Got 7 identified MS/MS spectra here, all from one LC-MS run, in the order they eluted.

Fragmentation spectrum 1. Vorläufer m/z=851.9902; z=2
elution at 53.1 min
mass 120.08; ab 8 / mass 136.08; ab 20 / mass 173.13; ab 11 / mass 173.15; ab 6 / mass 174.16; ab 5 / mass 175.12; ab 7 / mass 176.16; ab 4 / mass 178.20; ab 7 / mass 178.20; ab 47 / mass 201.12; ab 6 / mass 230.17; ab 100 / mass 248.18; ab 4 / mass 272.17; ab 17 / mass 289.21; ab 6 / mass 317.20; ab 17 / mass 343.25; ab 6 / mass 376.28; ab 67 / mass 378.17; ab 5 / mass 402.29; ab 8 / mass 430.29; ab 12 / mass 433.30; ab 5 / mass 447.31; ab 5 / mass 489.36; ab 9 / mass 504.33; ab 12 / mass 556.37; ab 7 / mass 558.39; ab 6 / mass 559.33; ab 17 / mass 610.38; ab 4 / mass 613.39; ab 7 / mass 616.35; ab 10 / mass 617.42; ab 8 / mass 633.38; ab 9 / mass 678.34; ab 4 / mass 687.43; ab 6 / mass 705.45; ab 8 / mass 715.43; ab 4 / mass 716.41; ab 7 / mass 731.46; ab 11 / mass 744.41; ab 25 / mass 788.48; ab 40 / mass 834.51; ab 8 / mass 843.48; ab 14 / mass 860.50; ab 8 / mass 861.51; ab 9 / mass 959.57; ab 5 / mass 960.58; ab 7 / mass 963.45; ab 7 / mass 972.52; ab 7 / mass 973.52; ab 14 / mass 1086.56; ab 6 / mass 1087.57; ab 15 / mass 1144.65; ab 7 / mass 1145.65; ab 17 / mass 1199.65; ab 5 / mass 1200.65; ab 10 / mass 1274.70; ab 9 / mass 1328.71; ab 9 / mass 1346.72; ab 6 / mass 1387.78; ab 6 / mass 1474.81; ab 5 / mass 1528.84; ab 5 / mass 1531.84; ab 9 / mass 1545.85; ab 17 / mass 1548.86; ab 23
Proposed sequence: (+229.16)-SLEGQVENLQK(+229.16)
Confidence: 99%
Monoisotopic mass: 1701.9667 Da; Bond coverage: 10 of 10; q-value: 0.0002; Protein: Nucleoprotein TPR (Tpr, F6ZDS4); Position in protein: 1566-1576
Matched peaks: tag ion = 230.17, y1 = 376.28, b5 = 744.41, b3 = 559.33, b1 = 317.20, b6 = 843.48, y2 = 504.33, b2 = 430.29, y4 = 731.46, b4 = 616.35, y5 13C = 861.51, y5 = 860.50, y3 = 617.42, a2 = 402.29, y8 = 1144.65, b7 = 972.52, a5 = 716.41, a1 = 289.21, b8 = 1086.56, y6 = 959.57, b9 = 1199.65

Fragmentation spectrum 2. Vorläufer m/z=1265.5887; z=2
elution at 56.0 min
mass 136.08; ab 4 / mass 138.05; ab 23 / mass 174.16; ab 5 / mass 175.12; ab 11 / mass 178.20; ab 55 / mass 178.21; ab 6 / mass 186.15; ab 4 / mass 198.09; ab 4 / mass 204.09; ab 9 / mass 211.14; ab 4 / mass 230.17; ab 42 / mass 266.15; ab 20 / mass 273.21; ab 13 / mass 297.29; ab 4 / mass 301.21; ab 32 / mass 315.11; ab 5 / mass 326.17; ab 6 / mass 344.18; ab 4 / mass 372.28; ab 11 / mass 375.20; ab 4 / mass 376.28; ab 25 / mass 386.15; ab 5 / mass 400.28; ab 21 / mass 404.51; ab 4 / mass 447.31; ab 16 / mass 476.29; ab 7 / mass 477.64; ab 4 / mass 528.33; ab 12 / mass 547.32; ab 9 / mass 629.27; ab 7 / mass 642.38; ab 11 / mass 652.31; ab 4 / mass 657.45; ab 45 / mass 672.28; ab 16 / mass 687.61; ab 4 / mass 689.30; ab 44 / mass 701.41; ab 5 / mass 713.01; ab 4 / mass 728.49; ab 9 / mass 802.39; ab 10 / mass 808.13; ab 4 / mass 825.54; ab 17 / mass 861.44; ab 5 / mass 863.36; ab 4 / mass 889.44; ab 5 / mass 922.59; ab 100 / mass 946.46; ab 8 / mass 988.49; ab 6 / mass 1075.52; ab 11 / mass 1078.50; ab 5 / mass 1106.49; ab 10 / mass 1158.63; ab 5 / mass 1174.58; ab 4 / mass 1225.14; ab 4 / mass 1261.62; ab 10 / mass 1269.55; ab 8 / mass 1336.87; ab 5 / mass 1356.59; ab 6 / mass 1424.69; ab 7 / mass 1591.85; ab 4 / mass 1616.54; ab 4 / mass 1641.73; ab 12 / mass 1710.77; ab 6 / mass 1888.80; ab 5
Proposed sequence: (+229.16)-AVQNSC(+57.02)GC(+57.02)YSVSSVLPGC(+57.02)AER
Confidence: 99%
Monoisotopic mass: 2529.1613 Da; Bond coverage: 15 of 20; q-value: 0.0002
Matched peaks: y6 = 689.30, tag ion = 230.17, b1 = 301.21, b2 = 400.28, y6-17 = 672.28, a1 = 273.21, y15 = 1641.73, b3 = 528.33, y1 = 175.12, y10 = 1075.52, b4 = 642.38, a2 = 372.28, b8 = 1106.49, y7 = 802.39, y12 = 1261.62, b7 = 946.46, b9 = 1269.55, y13 = 1424.69, y9 = 988.49, b14-18 = 1710.77, b10 = 1356.59, a8 = 1078.50, internal PGC(+57.02) = 315.11, y17 = 1888.80, b6 = 889.44, internal PGC(+57.02)A = 386.15, a6 = 861.44, y11 = 1174.58, y3 = 375.20, Y immonium = 136.08

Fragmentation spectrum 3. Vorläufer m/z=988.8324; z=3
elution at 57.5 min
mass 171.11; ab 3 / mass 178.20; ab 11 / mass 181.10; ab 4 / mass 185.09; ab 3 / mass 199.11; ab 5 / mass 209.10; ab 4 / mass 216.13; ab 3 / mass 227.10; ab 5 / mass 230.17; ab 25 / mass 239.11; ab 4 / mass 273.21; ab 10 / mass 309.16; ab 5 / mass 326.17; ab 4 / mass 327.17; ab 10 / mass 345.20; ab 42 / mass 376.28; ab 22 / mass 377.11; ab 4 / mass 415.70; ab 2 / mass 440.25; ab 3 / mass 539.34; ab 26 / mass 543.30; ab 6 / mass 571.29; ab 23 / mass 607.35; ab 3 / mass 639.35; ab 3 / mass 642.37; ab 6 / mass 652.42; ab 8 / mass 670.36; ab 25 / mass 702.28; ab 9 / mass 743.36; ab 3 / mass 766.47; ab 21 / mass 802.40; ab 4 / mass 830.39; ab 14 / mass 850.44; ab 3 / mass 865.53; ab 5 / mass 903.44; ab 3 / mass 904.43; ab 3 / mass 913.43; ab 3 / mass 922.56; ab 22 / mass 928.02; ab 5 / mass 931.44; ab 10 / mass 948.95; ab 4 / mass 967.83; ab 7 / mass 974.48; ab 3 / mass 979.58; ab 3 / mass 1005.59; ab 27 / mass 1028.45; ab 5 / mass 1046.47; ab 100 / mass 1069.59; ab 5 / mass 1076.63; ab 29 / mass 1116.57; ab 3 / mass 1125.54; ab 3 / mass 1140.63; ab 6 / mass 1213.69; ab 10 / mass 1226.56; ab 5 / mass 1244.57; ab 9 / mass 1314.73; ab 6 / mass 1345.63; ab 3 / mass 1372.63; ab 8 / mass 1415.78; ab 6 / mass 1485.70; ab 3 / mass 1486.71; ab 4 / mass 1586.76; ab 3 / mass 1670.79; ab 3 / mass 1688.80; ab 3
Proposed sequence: (+229.16)-DPEVC(+57.02)TDPTQLTTHAM(+15.99)GVNIYK(+229.16)
Confidence: 99%
Monoisotopic mass: 2963.4774 Da; Bond coverage: 19 of 21; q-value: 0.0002; Protein: Large ribosomal subunit protein mL54 (Mrpl54, Q9CPW3); Position in protein: 55-76
Matched peaks: b7 = 1046.47, b1 = 345.20, y8-64 = 1076.63, y7-64 = 1005.59, y2 = 539.34, b4 = 670.36, tag ion = 230.17, b3 = 571.29, y6 = 922.56, y1 = 376.28, y4 = 766.47, b5 = 830.39, b6 = 931.44, internal PTQ = 327.17, y9-64 = 1213.69, internal PEVC(+57.02)TD = 702.28, b9 = 1244.57, y3 = 652.42, b10 = 1372.63, a4 = 642.37, y11-64 = 1415.78, y8 = 1140.63, y10-64 = 1314.73, a3 = 543.30, y5 = 865.53, b9-18 = 1226.56, b7-18 = 1028.45, internal PTQ-18 = 309.16, internal PE = 227.10, y7 = 1069.59, internal PT = 199.11, internal C(+57.02)TD = 377.11, b11 13C = 1486.71, internal PEV = 326.17, internal HA = 209.10, internal TH = 239.11, internal PT-18 = 181.10, a5 = 802.40, b12 = 1586.76, b6-18 = 913.43, y9-64(2+) = 607.35, b11 = 1485.70, a6 = 903.44, b13-17 = 1670.79, internal PT-28 = 171.11, internal PTQL = 440.25, y9(2+) = 639.35

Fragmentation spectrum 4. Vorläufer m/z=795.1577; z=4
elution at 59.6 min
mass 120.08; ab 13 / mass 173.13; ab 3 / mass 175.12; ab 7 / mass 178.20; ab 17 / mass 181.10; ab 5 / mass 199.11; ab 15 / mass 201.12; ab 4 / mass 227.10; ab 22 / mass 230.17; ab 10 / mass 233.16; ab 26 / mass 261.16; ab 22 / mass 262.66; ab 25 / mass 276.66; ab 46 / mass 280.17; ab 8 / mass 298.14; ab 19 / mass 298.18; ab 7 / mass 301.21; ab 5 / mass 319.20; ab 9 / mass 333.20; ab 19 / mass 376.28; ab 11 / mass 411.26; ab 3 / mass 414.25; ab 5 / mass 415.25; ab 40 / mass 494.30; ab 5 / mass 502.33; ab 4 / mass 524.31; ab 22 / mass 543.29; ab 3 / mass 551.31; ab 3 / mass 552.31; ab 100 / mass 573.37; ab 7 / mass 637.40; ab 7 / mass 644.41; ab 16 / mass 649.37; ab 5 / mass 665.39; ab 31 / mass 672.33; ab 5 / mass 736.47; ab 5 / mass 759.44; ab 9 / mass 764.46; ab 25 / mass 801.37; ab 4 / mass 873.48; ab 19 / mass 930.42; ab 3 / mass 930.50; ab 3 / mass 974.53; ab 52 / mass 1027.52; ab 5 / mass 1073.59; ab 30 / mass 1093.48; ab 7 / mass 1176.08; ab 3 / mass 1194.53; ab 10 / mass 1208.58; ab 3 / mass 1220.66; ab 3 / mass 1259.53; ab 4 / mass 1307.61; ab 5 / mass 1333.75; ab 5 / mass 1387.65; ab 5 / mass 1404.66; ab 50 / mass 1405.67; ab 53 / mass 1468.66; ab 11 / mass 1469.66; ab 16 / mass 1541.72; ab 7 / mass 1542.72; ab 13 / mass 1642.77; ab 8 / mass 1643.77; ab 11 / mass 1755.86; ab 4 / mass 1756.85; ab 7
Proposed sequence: (+229.16)-ANHLVPEAPTVLTHPLTYEEEEM(+15.99)VGR
Confidence: 90%
Monoisotopic mass: 3176.6015 Da; Bond coverage: 7 of 25; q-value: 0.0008; Protein: Zinc finger and BTB domain-containing protein 7B (Zbtb7b, Q64321); Position in protein: 220-245
Matched peaks: b3 = 552.31, y12-64 13C = 1405.67, y12-64 = 1404.66, b3(2+) = 276.66, b2 = 415.25, b4 = 665.39, b5 = 764.46, a3 = 524.31, b4(2+) = 333.20, internal PEA = 298.14, y12 13C = 1469.66, y13-64 13C = 1542.72, y12 = 1468.66, y14-64 13C = 1643.77, tag ion = 230.17, y10-64 = 1194.53, y14-64 = 1642.77, internal PTV-18 = 280.17, y13-64 = 1541.72, a4 = 637.40, y9-64 = 1093.48, y15-64 13C = 1756.85, y1 = 175.12, internal PTV = 298.18, internal PTVLTH = 649.37, y11-64 = 1307.61, y4-64 = 414.25, a5 = 736.47, b1 = 301.21, y6-64 = 672.33, y7-64 = 801.37, y15-64 = 1755.86, y5-64 = 543.29, y8-64 = 930.42, internal PTVL = 411.26

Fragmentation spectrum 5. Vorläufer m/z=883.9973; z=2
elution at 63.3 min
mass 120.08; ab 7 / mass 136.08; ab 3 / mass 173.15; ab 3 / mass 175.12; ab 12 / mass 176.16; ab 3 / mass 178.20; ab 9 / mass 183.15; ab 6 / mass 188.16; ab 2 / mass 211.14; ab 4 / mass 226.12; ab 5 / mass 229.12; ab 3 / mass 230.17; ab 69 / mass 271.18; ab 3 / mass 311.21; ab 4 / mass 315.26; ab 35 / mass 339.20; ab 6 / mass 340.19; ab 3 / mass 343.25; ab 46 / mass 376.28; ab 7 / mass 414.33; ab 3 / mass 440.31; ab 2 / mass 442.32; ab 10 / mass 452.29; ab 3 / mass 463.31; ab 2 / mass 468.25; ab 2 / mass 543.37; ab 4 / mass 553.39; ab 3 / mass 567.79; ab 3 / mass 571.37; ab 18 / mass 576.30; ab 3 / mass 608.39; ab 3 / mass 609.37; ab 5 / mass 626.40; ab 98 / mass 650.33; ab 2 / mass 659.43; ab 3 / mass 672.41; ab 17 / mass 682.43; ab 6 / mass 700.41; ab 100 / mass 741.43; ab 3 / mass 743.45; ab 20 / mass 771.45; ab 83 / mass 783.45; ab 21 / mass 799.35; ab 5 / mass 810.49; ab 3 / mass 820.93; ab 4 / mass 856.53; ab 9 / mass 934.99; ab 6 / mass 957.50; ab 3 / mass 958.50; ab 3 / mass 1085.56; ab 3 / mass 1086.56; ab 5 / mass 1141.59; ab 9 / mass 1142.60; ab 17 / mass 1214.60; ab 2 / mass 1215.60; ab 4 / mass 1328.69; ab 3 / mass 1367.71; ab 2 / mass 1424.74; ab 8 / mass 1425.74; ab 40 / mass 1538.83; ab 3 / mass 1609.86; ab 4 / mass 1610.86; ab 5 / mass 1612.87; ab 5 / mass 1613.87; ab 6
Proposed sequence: (+229.16)-LPLEQSEDPAGLIR
Confidence: 99%
Monoisotopic mass: 1765.9777 Da; Bond coverage: 8 of 13; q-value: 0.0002; Protein: Peptide-N(4)-(N-acetyl-beta-glucosaminyl)asparagine amidase (Ngly1, Q9JI78); Position in protein: 131-144
Matched peaks: y6 = 626.40, tag ion = 230.17, b1 = 343.25, a1 = 315.26, y1 = 175.12, b8 = 1141.59, y13 = 1424.74, internal PAGL = 339.20, b4 = 682.43, y6-17 = 609.37, internal PAG = 226.12, y10 13C = 1086.56, y10 = 1085.56, y7 = 741.43, y9 13C = 958.50, internal PAGLI = 452.29, b3 = 553.39, y2-17 = 271.18, y9 = 957.50, internal PLE = 340.19, b5 = 810.49, y11 = 1214.60, b2 = 440.31, internal PLEQ = 468.25

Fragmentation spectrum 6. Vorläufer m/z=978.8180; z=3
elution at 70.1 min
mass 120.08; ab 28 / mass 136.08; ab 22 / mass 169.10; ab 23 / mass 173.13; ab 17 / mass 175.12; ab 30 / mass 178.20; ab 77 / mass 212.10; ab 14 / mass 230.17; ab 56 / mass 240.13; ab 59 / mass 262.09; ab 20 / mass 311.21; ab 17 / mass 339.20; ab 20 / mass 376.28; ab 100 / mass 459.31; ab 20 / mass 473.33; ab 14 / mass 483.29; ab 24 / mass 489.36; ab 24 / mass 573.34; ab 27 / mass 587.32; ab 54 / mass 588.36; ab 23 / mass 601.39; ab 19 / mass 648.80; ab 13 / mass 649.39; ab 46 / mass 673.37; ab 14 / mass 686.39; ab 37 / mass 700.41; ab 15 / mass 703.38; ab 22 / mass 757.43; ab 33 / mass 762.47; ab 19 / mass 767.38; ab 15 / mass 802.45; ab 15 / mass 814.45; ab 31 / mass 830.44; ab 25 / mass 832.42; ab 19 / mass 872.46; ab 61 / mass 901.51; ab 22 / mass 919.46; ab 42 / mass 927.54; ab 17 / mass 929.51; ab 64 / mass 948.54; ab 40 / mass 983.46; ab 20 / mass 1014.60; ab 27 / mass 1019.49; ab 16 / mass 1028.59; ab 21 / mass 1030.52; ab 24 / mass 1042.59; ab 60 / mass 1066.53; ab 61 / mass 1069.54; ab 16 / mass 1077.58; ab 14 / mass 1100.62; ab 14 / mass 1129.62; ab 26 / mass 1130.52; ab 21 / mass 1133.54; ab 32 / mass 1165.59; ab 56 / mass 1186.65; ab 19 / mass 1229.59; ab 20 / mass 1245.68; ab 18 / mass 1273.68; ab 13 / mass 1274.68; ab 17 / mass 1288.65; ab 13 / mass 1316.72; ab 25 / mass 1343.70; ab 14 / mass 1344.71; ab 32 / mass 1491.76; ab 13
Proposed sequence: (+229.16)-LEDVADM(+15.99)NYFSVNNEGEIC(+57.02)IK(+229.16)
Confidence: 99%
Monoisotopic mass: 2933.4193 Da; Bond coverage: 13 of 20; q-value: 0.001; Protein: Long-chain-fatty-acid--CoA ligase 5 (Acsl5, Q8JZR0); Position in protein: 476-496
Matched peaks: y1 = 376.28, b6 = 872.46, tag ion = 230.17, b3 = 587.32, y3 = 649.39, y6 = 948.54, b4 = 686.39, b5 = 757.43, b8 = 1133.54, F immonium = 120.08, y2 = 489.36, Y immonium = 136.08, y4 = 762.47, b8-64 = 1069.54, b7 = 1019.49, y7 = 1077.58, y11 = 1491.76, y9-17 = 1288.65

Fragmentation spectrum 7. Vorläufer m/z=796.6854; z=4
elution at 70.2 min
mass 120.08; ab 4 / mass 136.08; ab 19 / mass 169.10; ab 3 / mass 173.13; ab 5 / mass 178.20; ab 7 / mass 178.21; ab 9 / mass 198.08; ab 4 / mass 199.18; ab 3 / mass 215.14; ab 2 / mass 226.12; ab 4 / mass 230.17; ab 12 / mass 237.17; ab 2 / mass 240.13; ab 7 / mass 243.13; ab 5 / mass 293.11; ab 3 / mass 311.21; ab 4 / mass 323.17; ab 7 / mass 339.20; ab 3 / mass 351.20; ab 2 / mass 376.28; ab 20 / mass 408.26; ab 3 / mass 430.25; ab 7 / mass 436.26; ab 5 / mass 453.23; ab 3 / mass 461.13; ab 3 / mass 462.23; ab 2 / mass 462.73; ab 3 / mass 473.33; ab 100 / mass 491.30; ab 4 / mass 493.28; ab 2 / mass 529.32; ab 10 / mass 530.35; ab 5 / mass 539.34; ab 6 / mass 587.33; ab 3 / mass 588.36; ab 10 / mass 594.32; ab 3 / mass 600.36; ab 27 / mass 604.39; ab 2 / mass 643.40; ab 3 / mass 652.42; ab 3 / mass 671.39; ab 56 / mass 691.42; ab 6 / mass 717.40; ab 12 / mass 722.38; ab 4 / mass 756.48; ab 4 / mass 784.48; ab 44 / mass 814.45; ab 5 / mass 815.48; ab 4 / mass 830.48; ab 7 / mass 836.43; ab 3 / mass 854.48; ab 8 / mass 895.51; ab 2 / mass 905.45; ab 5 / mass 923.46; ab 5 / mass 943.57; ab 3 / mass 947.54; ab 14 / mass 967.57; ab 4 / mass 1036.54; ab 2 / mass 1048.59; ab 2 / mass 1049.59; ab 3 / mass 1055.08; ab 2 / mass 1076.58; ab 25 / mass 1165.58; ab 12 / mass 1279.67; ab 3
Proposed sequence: (+229.16)-AEVAAIYEPPQIGTQNSLELLEDPK(+229.16)
Confidence: 99%
Monoisotopic mass: 3182.7117 Da; Bond coverage: 13 of 24; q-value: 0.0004; Protein: Nuclear protein localization protein 4 homolog (Nploc4, P60670); Position in protein: 268-292
Matched peaks: y2 = 473.33, b5 = 671.39, b6 = 784.48, b4 = 600.36, b8 = 1076.58, y1 = 376.28, Y immonium = 136.08, b7 = 947.54, y4 = 717.40, tag ion = 230.17, y3 = 588.36, b3 = 529.32, b2 = 430.25, internal PPQ = 323.17, y5 = 830.48, internal PPQI = 436.26, internal LE = 243.13, internal PQ = 226.12, a6 = 756.48, internal YE = 293.11, internal PQI = 339.20, y6 = 943.57, a5 = 643.40, internal PPQIGT = 594.32, a8 13C = 1049.59, y2(2+) = 237.17, internal LE-28 = 215.14, a8 = 1048.59, internal PPQIG = 493.28

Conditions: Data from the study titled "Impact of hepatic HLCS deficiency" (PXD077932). The sample originates from Mus musculus. Experimental condition: run type: fraction series; material: liver; genotype: Hlcs floxed; time: 24 h fasted; tmt mix: eGFP-injected control and iCre-injected Hlcs liver knockout; fraction: 13. Cleaved with trypsin. Fragmentation: HCD; instrument: Orbitrap Fusion Lumos.